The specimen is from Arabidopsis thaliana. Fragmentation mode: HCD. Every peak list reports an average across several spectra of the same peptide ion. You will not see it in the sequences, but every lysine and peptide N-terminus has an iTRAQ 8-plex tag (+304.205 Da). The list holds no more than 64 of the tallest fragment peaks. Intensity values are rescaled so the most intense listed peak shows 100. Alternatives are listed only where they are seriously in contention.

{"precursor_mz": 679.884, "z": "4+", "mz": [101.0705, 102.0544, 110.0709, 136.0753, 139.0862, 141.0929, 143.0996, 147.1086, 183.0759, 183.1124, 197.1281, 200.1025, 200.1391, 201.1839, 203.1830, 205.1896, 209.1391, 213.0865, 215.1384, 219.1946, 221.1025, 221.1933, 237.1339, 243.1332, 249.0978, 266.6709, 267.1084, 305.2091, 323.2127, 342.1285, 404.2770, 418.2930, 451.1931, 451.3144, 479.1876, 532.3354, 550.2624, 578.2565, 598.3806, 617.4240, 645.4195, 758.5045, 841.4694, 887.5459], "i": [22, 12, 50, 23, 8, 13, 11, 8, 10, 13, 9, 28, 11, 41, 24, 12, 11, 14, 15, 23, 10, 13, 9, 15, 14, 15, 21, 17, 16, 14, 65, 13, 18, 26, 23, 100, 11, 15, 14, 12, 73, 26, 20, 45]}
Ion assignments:
y(1) +K	451.3144
y(2) +F	598.3806
y(4) +NE	841.4694
b(1) +V	404.2770
b(2) +Q	532.3354
b(3) +L	645.4195
b(4) +L	758.5045
b(5) +E	887.5459
a(3)	617.4240
VP internal	197.1281
AQ internal	200.1025
HV-CO internal	209.1391
PD internal	213.0865
LE-CO internal	215.1384
HV internal	237.1339
LE internal	243.1332
EH-H2O internal	249.0978
EH internal	267.1084
PDE internal	342.1285
PDEH internal	479.1876
PDEHV internal	578.2565
imm. Q	101.0705
imm. E	102.0544
imm. H	110.0709
whole tag	305.2091
Call: VQLLEIAQVPDEHVNEFK
Match probability: 90%
Next best: none
Modified residues: only the fixed ones | Elemental formula: C109[13C]14H198N30[15N]2O36 | Monoisotopic mass: 2715.5057 Da | Share of listed intensity explained: 70% | Bonds covered: 8 of 17